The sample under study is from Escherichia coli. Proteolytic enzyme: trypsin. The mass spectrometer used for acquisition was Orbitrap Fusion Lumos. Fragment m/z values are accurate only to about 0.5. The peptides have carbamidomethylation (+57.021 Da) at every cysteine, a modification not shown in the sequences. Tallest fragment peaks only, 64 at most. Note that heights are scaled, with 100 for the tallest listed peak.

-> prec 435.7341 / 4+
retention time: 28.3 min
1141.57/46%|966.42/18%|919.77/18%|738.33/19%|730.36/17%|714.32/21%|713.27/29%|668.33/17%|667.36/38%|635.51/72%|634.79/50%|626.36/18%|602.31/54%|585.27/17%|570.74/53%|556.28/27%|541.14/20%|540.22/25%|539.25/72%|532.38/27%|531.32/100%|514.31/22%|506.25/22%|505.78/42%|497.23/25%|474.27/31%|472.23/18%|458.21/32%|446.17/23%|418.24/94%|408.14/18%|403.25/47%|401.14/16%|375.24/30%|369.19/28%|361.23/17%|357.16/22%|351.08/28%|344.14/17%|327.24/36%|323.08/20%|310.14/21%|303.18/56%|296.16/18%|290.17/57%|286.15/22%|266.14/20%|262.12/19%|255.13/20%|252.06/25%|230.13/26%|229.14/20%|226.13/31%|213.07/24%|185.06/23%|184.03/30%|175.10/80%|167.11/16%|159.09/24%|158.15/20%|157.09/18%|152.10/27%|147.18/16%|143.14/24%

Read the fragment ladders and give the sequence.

The precursor ion at m/z 435.7341 carries charge 4+, so its neutral mass is 1738.907 Da.

Starting from water plus a proton (19.018), the y series reads from the C-terminus:
y1 147.18: +128.16 = K/Q
y2 303.18: +156.00 = R
y3 418.24: +115.06 = D
y4 531.32: +113.08 = L/I
y5 602.31: +70.99 = A
y6 730.36: +128.05 = K/Q
From the last y ion to the intact peptide (MH+): 1009.55 = an unassigned stretch

b-ion ladder, read starting at the N-terminus, from a single proton (1.007):
b2 229.14: +228.13 = a gap that may be D + L/I, or E + V, or M + P, or N + N (this step gives no order)
b3 344.14: +115.00 = D
b4 472.23: +128.09 = K/Q

Given the precursor mass, the b ion at 472.23 and the y ion at 730.36 break bonds that are 538.33 apart: an unassigned stretch

From these steps alone: <gap 228.13>D(K/Q)<gap 538.33>(K/Q)ALDR(K/Q). Read L as L or I.

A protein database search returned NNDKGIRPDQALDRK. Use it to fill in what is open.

- NN: calculated 228.086, observed 228.13
- GIRPD: calculated 538.286, observed 538.33
Peptide mass: 1738.907 Da (calculated).

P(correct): 0.99
Peak labels: 531.32 (y4+), 418.24 (y3+), 303.18 (y2+), 602.31 (y5+), 634.79 (y11++), 505.78 (b9++), 532.38 (y4+ isotope), 152.10 (y2++), 286.15 (y2-NH3+), 514.31 (y4-NH3+), 266.14 (y4++), 229.14 (b2+), 472.23 (b4+), 585.27 (y5-NH3+), 730.36 (y6+), 344.14 (b3+), 401.14 (y3-NH3+), 147.18 (y1+)